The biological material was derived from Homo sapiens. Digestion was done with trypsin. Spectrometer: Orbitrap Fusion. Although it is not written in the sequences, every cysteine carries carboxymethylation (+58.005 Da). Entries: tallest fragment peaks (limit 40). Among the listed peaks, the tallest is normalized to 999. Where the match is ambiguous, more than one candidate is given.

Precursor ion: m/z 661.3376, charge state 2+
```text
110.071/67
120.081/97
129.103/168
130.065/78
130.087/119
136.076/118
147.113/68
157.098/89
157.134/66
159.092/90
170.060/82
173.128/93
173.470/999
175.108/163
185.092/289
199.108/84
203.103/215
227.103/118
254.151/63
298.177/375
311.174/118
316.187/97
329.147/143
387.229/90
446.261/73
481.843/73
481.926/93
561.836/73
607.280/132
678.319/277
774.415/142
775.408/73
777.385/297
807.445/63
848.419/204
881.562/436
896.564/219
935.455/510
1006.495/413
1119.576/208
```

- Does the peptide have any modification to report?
  No, there is none to report.

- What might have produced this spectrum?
  TTLASAVACLEGK, 99%

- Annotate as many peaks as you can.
  y1	147.113
y4	446.261
y5	607.280
y6	678.319
y7	777.385
y8	848.419
y9	935.455
y10	1006.495
y11	1119.576
b2	203.103
b3	316.187
b4	387.229
y1-H2O	129.103
y1-NH3	130.087
b2-H2O	185.092
b3-H2O	298.177
a2	175.108

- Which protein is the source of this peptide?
  BRCA1-associated protein (BRAP, Q7Z569), residues 39 to 51.